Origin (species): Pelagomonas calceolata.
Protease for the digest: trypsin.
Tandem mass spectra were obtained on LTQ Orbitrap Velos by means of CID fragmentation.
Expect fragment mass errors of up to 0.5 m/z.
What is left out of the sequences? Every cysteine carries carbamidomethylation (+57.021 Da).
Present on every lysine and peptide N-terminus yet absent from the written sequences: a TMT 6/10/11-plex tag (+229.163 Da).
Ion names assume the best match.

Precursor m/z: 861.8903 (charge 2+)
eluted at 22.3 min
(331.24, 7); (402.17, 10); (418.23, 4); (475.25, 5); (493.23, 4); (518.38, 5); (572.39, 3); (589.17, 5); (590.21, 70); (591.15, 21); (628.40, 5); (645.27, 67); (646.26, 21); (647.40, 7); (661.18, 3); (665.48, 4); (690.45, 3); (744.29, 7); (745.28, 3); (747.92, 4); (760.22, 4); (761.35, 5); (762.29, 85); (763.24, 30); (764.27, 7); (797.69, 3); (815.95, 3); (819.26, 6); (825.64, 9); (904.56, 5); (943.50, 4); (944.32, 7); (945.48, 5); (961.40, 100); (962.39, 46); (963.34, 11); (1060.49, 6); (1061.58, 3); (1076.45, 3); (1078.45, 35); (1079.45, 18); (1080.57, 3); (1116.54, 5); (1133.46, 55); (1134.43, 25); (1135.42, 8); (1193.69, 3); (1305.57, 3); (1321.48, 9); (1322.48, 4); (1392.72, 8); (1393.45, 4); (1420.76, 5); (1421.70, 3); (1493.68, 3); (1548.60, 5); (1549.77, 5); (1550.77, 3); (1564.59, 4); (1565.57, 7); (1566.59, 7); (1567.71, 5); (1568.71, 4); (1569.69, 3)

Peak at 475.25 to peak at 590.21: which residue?
The separation is 114.96, consistent with aspartate (D) at residue mass 115.03.

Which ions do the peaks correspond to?
  331.24 b(1)
  402.17 y(3)
  418.23 b(2)
  475.25 b(3)
  572.39 b(4)-H2O
  590.21 b(4)
  591.15 b(4) M+1
  645.27 y(5)
  646.26 y(5) M+1
  744.29 b(6)-H2O
  760.22 y(6)
  762.29 b(6)
  763.24 b(6) M+1
  819.26 b(7)
  944.32 y(9)-NH3
  961.40 y(9)
  962.39 y(9) M+1
  1060.49 b(10)-H2O
  1061.58 b(10)-H2O M+1
  1076.45 y(10)
  1078.45 b(10)
  1079.45 b(10) M+1
  1133.46 y(11)
  1134.43 y(11) M+1
  1305.57 y(13)
  1321.48 b(12)
  1322.48 b(12) M+1
  1548.60 b(14)
  1549.77 b(14) M+1

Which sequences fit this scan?
- TSGDGDGGSDNEVQR (prob. 99%)

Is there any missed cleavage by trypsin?
It has none.

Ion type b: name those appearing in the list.
b1, b2, b3, b4, b6, b7, b10, b12 and b14.